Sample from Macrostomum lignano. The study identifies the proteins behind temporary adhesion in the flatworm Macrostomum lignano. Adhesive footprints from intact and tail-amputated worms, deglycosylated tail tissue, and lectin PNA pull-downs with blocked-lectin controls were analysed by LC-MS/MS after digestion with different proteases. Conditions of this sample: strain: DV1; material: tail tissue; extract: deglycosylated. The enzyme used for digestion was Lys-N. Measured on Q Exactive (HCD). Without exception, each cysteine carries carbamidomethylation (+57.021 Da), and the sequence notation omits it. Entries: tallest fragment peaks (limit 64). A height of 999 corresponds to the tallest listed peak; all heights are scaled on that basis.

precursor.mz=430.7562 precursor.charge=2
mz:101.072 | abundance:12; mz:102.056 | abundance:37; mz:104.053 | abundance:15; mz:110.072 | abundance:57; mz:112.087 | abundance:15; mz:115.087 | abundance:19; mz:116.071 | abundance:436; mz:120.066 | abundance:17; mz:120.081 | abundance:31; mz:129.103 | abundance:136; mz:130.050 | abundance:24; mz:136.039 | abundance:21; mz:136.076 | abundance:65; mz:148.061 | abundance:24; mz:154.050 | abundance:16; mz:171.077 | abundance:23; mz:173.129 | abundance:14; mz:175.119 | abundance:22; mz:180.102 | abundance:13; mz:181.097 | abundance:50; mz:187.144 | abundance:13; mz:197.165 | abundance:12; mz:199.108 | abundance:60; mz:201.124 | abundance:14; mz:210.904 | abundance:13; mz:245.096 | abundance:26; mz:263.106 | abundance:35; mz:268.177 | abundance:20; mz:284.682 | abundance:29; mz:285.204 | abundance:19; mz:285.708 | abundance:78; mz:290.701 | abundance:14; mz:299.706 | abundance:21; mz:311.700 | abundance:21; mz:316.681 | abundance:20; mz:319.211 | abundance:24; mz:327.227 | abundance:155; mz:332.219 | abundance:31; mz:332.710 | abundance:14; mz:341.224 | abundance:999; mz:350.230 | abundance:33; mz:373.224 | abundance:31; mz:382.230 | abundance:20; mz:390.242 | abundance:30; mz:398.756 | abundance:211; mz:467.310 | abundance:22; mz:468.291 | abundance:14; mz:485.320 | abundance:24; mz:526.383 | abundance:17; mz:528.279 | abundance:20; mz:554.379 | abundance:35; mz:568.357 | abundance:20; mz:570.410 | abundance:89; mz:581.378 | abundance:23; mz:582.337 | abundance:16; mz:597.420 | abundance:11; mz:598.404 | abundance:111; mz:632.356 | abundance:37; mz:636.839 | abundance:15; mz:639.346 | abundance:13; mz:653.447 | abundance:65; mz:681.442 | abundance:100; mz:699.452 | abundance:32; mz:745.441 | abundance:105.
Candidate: KRVTIM[+15.9949]P (99%)
PTMs: oxidation on M6 | Error: +3.4 ppm | Intensity explained: 37% | Bonds covered: 4 of 6 | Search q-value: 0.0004 | Precursor neutral mass: 859.498 Da | Order not shown by the fragments: K1-R2, V3-T4
Fragment annotation:
imm M 104.053
imm R-NH3 112.087
y1 116.071
y2-CH4SO 199.108
y2-H2O 245.096
y2 263.106
b2-NH3 268.177
b2 285.204
b5-H2O^2 290.701
b5^2 299.706
b6^2 373.224
precursor-CH4SO^2 398.756
b4-H2O 467.310
b4-NH3 468.291
b4 485.320
a5 570.410
b5-NH3 581.378
b5 598.404
b6-CH4SO 681.442
b6 745.441